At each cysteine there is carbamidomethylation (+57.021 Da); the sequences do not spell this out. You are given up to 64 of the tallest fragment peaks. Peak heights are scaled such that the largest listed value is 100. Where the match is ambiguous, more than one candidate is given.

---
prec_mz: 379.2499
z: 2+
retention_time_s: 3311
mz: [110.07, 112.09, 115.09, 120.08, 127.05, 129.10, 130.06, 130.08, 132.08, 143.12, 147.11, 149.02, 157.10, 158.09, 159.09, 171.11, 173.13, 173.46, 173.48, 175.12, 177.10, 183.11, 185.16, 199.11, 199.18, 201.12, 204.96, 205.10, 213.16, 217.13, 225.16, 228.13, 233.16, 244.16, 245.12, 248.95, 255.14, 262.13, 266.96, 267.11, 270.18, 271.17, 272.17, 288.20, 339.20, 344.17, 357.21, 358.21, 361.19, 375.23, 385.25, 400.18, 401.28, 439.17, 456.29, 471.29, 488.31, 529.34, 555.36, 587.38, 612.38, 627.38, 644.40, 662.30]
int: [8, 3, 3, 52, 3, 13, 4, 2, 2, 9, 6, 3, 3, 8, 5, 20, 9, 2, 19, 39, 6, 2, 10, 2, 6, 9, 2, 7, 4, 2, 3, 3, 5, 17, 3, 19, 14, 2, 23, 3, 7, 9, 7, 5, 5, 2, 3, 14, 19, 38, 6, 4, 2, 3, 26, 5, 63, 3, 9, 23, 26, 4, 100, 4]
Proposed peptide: LGVISLR
Confidence: likely
Next best: LGVLSLR, long shot; LGVLSIR, long shot
Leucine and isoleucine cannot be told apart here.
Assigned peaks (first sequence): 112.09 -> Imm-R-NH3, 129.10 -> GV-CO internal, 143.12 -> a2, 157.10 -> GV internal, 158.09 -> y1-NH3, 171.11 -> b2, 173.13 -> IS-CO internal, 175.12 -> y1, 183.11 -> IS-H2O internal, 185.16 -> VI-CO internal, 201.12 -> IS internal, 213.16 -> VI internal, 270.18 -> b3, 271.17 -> y2-NH3, 288.20 -> y2, 357.21 -> GVIS internal, 358.21 -> y3-NH3, 375.23 -> y3, 471.29 -> y4-NH3, 488.31 -> y4, 587.38 -> y5, 627.38 -> y6-NH3, 644.40 -> y6
Probably co-isolated: FGVALPR [z=2] - 205.10 -> b2, 272.17 -> y2, 385.25 -> y3, 456.29 -> y4, 555.36 -> y5, 612.38 -> y6

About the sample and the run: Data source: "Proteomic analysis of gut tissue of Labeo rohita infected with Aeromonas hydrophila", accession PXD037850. Species: Labeo rohita. The protein sample was treated with trypsin for digestion. The peptide ions were fragmented by HCD; the mass spectrometer was Orbitrap Fusion.